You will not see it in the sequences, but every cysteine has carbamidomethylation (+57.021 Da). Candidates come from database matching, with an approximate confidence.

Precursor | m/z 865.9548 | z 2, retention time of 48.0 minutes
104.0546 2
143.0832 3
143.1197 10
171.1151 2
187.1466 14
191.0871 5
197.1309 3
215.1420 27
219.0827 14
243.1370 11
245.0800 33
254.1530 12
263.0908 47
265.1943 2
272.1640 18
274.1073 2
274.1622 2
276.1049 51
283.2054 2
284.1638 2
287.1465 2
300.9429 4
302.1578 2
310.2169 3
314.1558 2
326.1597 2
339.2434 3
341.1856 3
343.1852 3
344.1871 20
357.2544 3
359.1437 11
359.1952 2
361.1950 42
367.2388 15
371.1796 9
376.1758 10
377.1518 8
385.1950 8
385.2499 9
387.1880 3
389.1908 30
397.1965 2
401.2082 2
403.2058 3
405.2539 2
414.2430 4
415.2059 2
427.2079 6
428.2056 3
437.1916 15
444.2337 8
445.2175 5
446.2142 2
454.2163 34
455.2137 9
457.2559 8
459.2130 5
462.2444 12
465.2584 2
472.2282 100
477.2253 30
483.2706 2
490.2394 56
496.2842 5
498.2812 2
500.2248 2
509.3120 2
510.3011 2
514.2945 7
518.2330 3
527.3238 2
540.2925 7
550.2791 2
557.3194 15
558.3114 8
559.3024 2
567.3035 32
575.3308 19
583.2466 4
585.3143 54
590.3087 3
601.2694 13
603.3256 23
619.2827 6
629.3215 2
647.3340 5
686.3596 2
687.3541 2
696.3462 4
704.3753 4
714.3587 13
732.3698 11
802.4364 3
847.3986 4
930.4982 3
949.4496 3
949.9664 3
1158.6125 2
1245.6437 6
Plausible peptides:
  LSGEVSDLQLENADLK | probable
Mods: none
Formula: C73H123N19O29
Calculated monoisotopic mass: 1729.8734 Da
Precursor mass error: +12.5 ppm
Bonds covered: 5 of 15
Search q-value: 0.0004
Protein match: Uncharacterized protein (BN424_pa0060, Q84EC4)
Location: 36-51
Organism: Carnobacterium maltaromaticum
Observed mass: 1729.895 Da
Stretches of unproven order: L1-E4, D7-L8, L10-K16
Assigned peaks:
| m/z | ion |
|---|---|
| 802.44 | y(7) |
| 930.50 | y(8) |
| 1158.61 | y(10) |
| 1245.64 | y(11) |
| 387.19 | b(4) |
| 359.20 | a(4) |

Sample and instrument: Experimental condition: material: bacterial cells; medium: meat simulation medium; time: exponential growth phase. Protein digestion was performed with trypsin. How were the spectra acquired? On Q Exactive HF-X, using HCD.